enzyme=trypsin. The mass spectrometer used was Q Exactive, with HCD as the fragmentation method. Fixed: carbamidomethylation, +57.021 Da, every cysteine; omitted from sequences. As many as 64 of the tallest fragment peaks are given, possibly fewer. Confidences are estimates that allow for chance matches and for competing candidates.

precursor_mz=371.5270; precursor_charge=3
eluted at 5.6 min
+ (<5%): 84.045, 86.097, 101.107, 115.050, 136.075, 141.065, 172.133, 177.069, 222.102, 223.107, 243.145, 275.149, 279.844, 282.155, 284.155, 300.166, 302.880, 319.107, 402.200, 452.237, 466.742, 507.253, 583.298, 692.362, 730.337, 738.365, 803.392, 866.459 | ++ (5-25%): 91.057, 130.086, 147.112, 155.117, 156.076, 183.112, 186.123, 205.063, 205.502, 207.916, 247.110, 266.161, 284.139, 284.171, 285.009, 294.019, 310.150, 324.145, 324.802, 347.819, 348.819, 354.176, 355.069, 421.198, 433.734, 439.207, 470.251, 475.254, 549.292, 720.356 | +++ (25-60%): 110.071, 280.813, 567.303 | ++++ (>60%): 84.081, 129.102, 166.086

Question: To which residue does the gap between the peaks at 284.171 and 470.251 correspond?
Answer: A gap of 186.080 fits tryptophan (W), residue mass 186.079.

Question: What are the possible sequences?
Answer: {"VM[+15.9949]GGGKPWHK": 0.99}

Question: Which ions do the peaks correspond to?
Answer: imm(K-NH3) = 84.081; imm(K) = 101.107; imm(H) = 110.071; y1-H2O = 129.102; y1-NH3 = 130.086; y1 = 147.112; b2-CH4SO = 183.112; int. GGK = 243.145; b2 = 247.110; y2-H2O = 266.161; y4²⁺ = 284.155; y2 = 284.171; int. GGGK = 300.166; int. M[+15.9949]GGG = 319.107; b5-CH4SO = 354.176; int. PWH = 421.198; y8²⁺ = 433.734; y3-H2O = 452.237; y3 = 470.251; y9-CH4SO²⁺ = 475.254; y9²⁺ = 507.253; y4-H2O = 549.292; y4 = 567.303; y8 = 866.459

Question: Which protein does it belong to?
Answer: Cysteine and glycine-rich protein 3 (Csrp3, P50462), residues 133 to 142.